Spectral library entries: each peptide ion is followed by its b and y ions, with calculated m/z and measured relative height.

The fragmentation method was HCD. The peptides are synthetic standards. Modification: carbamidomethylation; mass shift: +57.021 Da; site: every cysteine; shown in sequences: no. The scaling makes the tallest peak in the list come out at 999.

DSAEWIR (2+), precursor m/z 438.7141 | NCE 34
(175.119 659) y1
(203.066 380) b2
(274.103 50) b3
(288.203 330) y2
(403.146 30) b4
(474.282 999) y3
(603.325 809) y4
(674.362 799) y5
(761.394 50) y6

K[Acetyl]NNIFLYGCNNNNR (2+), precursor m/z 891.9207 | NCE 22
(175.119 50) y1
(285.156 200) b2
(289.162 50) y2
(399.199 210) b3
(403.205 40) y3
(512.283 679) b4
(517.248 60) y4
(631.291 60) y5
(659.351 220) b5
(749.846 30) y12^2
(772.435 260) b6
(791.321 120) y6
(806.868 10) y13^2
(848.343 999) y7
(935.499 240) b7
(992.520 30) b8
(1011.406 829) y8
(1124.490 579) y9
(1152.551 30) b9
(1271.559 989) y10
(1384.643 100) y11
(1494.679 10) b12
(1498.686 120) y12
(1612.729 10) y13

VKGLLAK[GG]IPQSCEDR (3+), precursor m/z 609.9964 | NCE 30
(175.119 60) y1
(228.171 70) b2
(290.146 20) y2
(398.276 10) b4
(412.771 60) b7^2
(446.185 430) y7^2
(469.313 40) b8^2
(502.727 30) y8^2
(511.360 40) b5
(579.219 40) y4
(581.869 20) b10^2
(582.397 60) b6
(623.796 30) y9^2
(659.314 30) y10^2
(666.251 220) y5
(715.856 20) y11^2
(794.310 80) y6
(800.909 40) y13^2
(824.535 150) b7
(864.957 20) y14^2
(891.362 999) y7
(937.619 130) b8
(1004.447 100) y8
(1246.584 20) y9
(1317.622 20) y10

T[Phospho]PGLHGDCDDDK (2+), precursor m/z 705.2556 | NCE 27
(147.113 80) y1
(262.140 240) y2
(377.167 60) y3
(449.180 20) b4
(481.169 70) y8^2
(537.711 120) y9^2
(566.222 370) y10^2
(614.749 999) y11^2
(652.224 90) y5
(824.273 160) y7
(961.332 170) y8
(1074.416 110) y9
(1131.437 40) y10

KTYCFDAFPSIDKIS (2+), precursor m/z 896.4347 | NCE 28
(219.134 40) y2
(230.150 70) b2
(347.229 200) y3
(393.213 60) b3
(443.692 20) b7^2
(462.256 170) y4
(553.244 50) b4
(565.752 20) b9^2
(575.340 40) y5
(609.268 20) b10^2
(662.372 20) y6
(700.312 90) b5
(759.425 410) y7
(787.371 70) b13^2
(815.339 200) b6
(843.913 999) b14^2
(886.376 220) b7
(906.493 80) y8
(977.530 80) y9
(1033.445 909) b8
(1092.557 60) y10
(1130.498 30) b9
(1217.530 130) b10
(1239.626 70) y11
(1330.614 200) b11
(1399.656 40) y12
(1445.641 200) b12

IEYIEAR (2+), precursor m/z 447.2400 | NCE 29
(175.119 50) y1
(243.134 310) b2
(246.156 160) y2
(326.177 20) y5^2
(375.199 140) y3
(406.197 40) b3
(488.283 180) y4
(651.346 999) y5
(780.389 420) y6